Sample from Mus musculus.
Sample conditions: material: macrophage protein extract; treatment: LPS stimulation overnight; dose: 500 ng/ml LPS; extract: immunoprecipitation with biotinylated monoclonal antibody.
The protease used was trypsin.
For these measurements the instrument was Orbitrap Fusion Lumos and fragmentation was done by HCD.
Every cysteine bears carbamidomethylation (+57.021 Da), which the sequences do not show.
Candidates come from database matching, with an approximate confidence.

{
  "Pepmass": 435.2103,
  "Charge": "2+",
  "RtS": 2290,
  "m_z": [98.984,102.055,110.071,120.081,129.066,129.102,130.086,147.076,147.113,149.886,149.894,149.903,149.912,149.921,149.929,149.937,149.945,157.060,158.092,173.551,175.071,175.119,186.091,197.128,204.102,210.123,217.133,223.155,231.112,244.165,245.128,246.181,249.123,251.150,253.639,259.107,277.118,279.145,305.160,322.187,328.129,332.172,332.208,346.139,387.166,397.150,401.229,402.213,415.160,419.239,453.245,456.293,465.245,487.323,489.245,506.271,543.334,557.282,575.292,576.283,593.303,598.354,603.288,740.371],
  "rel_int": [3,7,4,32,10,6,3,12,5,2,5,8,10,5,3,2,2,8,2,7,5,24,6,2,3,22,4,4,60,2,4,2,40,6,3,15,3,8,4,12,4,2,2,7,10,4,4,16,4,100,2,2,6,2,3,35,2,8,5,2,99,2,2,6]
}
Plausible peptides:
  EFSSPFR (0.99)
Mods: none | Molecular formula: C40H56N10O12 | Monoisotopic mass: 868.4079 Da | Error: -2.1 ppm | Intensity explained: 64% | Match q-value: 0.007 | Precursor neutral mass: 868.406 Da | Order taken from the database: none
Ion assignments:
y1	175.119
y2	322.187
y3	419.239
y4	506.271
y4++	253.639
y5	593.303
y6	740.371
b2	277.118
y1-NH3	158.092
y2-NH3	305.160
y3-H2O	401.229
y3-NH3	402.213
y4-NH3	489.245
y4-NH3++	245.128
y5-H2O	575.292
b2-H2O	259.107
b3-H2O	346.139
a1	102.055
a2	249.123
internal SS-CO	147.076
internal SS-H2O	157.060
internal SS	175.071
F immonium	120.081